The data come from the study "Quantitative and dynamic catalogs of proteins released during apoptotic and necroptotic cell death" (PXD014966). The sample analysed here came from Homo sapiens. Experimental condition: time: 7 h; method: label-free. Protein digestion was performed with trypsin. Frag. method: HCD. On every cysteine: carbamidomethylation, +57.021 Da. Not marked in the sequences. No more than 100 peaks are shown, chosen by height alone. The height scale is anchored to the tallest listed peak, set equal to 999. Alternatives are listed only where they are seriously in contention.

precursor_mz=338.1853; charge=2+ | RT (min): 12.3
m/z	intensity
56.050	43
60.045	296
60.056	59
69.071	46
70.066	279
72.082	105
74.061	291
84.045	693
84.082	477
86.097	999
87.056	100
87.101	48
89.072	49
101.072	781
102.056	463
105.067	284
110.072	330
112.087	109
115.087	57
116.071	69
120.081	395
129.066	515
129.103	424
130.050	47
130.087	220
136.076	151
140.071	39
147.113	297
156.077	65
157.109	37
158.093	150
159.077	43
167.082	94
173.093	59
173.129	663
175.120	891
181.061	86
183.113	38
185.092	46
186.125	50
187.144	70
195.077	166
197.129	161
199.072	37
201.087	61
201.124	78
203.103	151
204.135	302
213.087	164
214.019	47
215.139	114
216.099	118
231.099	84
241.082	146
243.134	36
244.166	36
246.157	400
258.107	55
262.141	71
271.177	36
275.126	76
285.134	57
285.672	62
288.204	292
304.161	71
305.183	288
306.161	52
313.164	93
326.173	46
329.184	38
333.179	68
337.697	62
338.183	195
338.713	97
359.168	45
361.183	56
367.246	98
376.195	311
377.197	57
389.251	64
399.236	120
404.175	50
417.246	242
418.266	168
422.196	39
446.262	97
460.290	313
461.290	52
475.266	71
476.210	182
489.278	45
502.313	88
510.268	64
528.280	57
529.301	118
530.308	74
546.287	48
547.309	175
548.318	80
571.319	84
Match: GAEITGK, strong, 90%
Modified residues: none; Calculated monoisotopic mass: 674.3599 Da; Error: -5.7 ppm; Backbone bonds with an ion: 5 of 6; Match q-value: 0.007; Protein: Spartin (SPART, Q8N0X7); Location: 441-447; Species: Homo sapiens; Observed mass: 674.356 Da; Residues the ladder does not order: G1-A2
Fragment ions:
mz,ion
86.097,immonium L/I
101.072,a2
84.045,immonium E-H2O
129.066,b2
84.082,immonium K-NH3
102.056,immonium E
129.103,y1-H2O
204.135,y2
147.113,y1
74.061,immonium T
305.183,y3
130.087,y1-NH3
547.309,y5
418.266,y4
529.301,y5-H2O
548.318,y5 isotope
201.124,y4-NH3++
530.308,y5-H2O isotope
258.107,b3
186.125,y2-H2O
87.101,immonium L/I isotope
329.184,prec-H2O++